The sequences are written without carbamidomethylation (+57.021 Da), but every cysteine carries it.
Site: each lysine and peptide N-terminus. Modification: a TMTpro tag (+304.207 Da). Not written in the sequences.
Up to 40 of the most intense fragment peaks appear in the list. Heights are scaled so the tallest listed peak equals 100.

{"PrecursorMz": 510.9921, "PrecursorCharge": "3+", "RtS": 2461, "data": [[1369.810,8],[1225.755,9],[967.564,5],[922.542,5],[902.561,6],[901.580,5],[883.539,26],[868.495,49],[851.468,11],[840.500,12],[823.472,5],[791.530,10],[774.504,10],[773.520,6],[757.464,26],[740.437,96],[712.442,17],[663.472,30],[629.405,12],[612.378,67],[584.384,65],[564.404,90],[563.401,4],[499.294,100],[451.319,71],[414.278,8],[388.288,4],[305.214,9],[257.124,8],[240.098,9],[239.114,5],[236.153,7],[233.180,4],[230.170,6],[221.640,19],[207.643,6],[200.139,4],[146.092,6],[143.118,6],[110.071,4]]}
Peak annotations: imm(H) 110.071, b1++ 221.640, int(QQ) 257.124, intact tag 305.214, a1+ 414.278, y1+ 451.319, b2+ 499.294, y2+ 564.404, a3+ 584.384, b3+ 612.378, y3+ 663.472, a4+ 712.442, b4+ 740.437, y4-H2O+ 773.520, y4-NH3+ 774.504, y4+ 791.530, a5+ 840.500, b5-NH3+ 851.468, b5+ 868.495, y5-NH3+ 902.561, b6+ 967.564
Assignment: HGIQQVLK, 99%
Elemental formula: C57[13C]14H121N15[15N]4O17
Theoretical neutral mass: 1529.9539 Da
Mass error: +0.4 ppm
Bond coverage: 7 of 7
Measured neutral mass: 1529.954 Da
Residues whose order the peaks leave open: none

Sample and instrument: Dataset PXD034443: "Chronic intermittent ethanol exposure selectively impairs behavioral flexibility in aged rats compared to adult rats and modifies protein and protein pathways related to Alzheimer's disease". The biological source of the sample is Rattus norvegicus. Sample conditions: material: hippocampus; time: aged (70 weeks old at start); tmt mix: ethanol gavage and water gavage rats; fraction: 11. The peptides come from proteins digested with trypsin. Spectra were acquired on Q Exactive HF.